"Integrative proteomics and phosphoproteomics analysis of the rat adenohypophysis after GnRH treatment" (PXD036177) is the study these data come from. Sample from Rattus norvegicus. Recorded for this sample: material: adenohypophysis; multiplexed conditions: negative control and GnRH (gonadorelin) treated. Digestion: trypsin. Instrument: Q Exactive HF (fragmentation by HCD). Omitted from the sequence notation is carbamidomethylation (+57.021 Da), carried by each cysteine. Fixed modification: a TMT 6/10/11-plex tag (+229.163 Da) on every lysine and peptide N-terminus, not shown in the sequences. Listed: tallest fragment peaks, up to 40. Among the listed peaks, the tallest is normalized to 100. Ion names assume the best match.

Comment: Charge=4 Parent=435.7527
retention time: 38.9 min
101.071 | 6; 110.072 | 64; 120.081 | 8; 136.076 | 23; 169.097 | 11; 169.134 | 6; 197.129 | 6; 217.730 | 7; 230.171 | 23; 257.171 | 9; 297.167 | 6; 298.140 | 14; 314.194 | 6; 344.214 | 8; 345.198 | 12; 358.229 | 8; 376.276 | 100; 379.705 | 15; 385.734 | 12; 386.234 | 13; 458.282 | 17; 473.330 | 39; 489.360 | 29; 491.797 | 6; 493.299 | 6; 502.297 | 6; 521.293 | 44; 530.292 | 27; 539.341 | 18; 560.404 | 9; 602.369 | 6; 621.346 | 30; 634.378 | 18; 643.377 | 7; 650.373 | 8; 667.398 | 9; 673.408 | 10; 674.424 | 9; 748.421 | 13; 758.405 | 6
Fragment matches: 110.072 -> imm(H), 136.076 -> imm(Y), 230.171 -> intact tag, 257.171 -> y2²⁺, 314.194 -> y3²⁺, 345.198 -> b1, 376.276 -> y1, 379.705 -> b4²⁺, 458.282 -> b2, 491.797 -> y6²⁺, 621.346 -> b3, 758.405 -> b4
Possible sequences:
#1 DLYHILENHK: 0.99
Error: +2.6 ppm
Bonds covered: 7 of 9
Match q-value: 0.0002
Source protein: SIX homeobox 3 (Six3, A0ABK0LYU8)
Protein positions: 199-208
Taxon: Rattus norvegicus